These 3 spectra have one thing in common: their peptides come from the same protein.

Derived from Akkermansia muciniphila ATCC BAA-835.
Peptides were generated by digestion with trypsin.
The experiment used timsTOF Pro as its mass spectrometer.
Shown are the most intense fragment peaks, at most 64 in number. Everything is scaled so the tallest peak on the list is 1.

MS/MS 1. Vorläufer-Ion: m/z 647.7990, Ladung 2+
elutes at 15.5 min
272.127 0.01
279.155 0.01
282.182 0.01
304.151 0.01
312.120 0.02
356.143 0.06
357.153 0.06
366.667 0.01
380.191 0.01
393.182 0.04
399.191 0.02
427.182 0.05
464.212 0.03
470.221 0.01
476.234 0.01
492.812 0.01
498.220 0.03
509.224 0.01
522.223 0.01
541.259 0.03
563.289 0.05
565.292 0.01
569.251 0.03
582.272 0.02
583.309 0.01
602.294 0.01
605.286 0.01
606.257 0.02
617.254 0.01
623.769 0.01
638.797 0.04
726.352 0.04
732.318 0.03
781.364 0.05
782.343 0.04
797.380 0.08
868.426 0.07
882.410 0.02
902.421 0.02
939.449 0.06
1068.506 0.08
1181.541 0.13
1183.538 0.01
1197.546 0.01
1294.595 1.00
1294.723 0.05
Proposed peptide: PEEAAAYVADMK [firm]
Assignments: 393.182 is y3, 464.212 is y4, 563.289 is y5, 726.352 is y6, 797.380 is y7, 399.191 is y7^2, 868.426 is y8, 939.449 is y9, 1068.506 is y10, 1197.546 is y11, 356.143 is b3, 427.182 is b4, 498.220 is b5, 569.251 is b6, 732.318 is b7, 902.421 is b9, 470.221 is a5, 541.259 is a6, 638.797 is prec-H2O^2, 1294.595 is prec

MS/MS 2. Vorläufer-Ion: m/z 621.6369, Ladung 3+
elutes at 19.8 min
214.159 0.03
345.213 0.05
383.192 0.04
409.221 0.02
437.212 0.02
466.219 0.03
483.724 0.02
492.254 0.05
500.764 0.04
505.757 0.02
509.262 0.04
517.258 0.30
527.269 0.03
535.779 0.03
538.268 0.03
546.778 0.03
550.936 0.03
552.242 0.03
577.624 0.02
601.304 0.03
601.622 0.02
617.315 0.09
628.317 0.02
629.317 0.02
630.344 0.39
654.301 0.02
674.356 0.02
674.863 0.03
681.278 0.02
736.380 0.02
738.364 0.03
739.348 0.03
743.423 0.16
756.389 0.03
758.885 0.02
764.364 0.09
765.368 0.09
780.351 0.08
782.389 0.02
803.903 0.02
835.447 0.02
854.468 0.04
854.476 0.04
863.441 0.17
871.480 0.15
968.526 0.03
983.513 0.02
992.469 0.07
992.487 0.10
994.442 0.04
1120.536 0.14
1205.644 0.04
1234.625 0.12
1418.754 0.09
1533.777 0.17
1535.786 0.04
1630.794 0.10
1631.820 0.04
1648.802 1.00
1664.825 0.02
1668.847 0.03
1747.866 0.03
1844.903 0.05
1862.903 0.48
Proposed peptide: DVDN(deam)ALHEVIQTWGHK [good]
Assignments: 527.269 is y4, 628.317 is y5, 968.526 is y8, 1234.625 is y10, 674.356 is y11^2, 1418.754 is y12, 1533.777 is y13, 1648.802 is y14, 1747.866 is y15, 994.442 is b9, 509.262 is y4-H2O, 738.364 is y6-H2O, 739.348 is y6-NH3, 1630.794 is y14-H2O, 1862.903 is prec, 437.212 is internal N(deam)ALH, 674.863 is y11^2 isotope

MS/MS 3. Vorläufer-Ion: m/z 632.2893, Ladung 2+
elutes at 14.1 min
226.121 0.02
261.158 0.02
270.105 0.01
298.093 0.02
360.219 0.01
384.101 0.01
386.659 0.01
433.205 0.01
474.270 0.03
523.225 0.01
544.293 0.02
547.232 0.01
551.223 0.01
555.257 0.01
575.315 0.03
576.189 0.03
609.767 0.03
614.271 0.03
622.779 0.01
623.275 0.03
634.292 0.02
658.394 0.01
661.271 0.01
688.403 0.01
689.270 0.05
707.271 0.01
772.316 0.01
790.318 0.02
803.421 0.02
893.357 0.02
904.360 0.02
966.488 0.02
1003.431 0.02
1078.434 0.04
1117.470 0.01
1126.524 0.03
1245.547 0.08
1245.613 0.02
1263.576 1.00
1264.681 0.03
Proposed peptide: HC(cam)YDITNVNK [firm]
Assignments: 261.158 is y2, 360.219 is y3, 474.270 is y4, 575.315 is y5, 688.403 is y6, 803.421 is y7, 966.488 is y8, 1126.524 is y9, 298.093 is b2, 576.189 is b4, 689.270 is b5, 790.318 is b6, 904.360 is b7, 1003.431 is b8, 1117.470 is b9, 555.257 is y9-NH3^2, 772.316 is b6-H2O, 386.659 is b6-H2O^2, 270.105 is a2, 661.271 is a5, 1263.576 is prec

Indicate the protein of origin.
assimilatory sulfite reductase (NADPH) (Amuc_0631, B2UPJ1).

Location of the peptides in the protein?
HCYDITNVNK (93-102), DVDNALHEVIQTWGHK (338-353), PEEAAAYVADMK (355-366).

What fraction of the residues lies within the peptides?
They cover 10% of the protein, 38 of its 376 residues.